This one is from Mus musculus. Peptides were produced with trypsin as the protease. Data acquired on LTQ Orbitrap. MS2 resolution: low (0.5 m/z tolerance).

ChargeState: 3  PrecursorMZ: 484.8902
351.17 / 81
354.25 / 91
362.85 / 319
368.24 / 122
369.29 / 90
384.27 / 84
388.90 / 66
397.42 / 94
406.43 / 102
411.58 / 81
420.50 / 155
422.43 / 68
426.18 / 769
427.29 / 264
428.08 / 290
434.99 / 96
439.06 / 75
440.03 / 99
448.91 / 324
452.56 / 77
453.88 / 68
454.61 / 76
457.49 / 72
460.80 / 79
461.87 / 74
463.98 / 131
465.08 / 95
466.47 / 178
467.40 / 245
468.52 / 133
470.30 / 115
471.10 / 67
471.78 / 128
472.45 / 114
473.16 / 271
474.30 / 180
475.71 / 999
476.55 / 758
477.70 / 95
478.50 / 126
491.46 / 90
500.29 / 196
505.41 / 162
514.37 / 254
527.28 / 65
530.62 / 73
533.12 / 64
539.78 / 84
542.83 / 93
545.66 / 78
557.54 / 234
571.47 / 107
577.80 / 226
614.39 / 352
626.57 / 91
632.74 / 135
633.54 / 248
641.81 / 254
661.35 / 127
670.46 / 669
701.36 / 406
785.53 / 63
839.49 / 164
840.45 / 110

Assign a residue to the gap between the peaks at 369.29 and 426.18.
Measured gap 56.89 versus residue mass 57.02: a match to glycine (G).

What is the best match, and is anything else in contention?
IGQGHC[+57.0215]VSGMGMGR[+6.0201] 99%

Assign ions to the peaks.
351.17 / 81 unknown
354.25 / 91 unknown
362.85 / 319 unknown
368.24 / 122 unknown
369.29 / 90 y_3
384.27 / 84 unknown
388.90 / 66 unknown
397.42 / 94 unknown
406.43 / 102 unknown
411.58 / 81 unknown
420.50 / 155 b_8 2+
422.43 / 68 unknown
426.18 / 769 y_4
427.29 / 264 y_4 M+1
428.08 / 290 unknown
434.99 / 96 unknown
439.06 / 75 unknown
440.03 / 99 unknown
448.91 / 324 b_9 2+
452.56 / 77 unknown
453.88 / 68 unknown
454.61 / 76 unknown
457.49 / 72 unknown
460.80 / 79 unknown
461.87 / 74 unknown
463.98 / 131 unknown
465.08 / 95 unknown
466.47 / 178 unknown
467.40 / 245 unknown
468.52 / 133 unknown
470.30 / 115 unknown
471.10 / 67 unknown
471.78 / 128 unknown
472.45 / 114 unknown
473.16 / 271 unknown
474.30 / 180 unknown
475.71 / 999 unknown
476.55 / 758 unknown
477.70 / 95 unknown
478.50 / 126 unknown
491.46 / 90 unknown
500.29 / 196 unknown
505.41 / 162 unknown
514.37 / 254 b_10 2+
527.28 / 65 unknown
530.62 / 73 unknown
533.12 / 64 unknown
539.78 / 84 unknown
542.83 / 93 b_11 2+
545.66 / 78 unknown
557.54 / 234 unknown
571.47 / 107 unknown
577.80 / 226 y_11 2+
614.39 / 352 y_6
626.57 / 91 unknown
632.74 / 135 unknown
633.54 / 248 unknown
641.81 / 254 y_12 2+
661.35 / 127 unknown
670.46 / 669 y_13 2+
701.36 / 406 y_7
785.53 / 63 unknown
839.49 / 164 b_8
840.45 / 110 b_8 M+1

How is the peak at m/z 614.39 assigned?
Peak m/z 614.39 -> y_6: the last 6 residues (GMGMGR), charge 1+.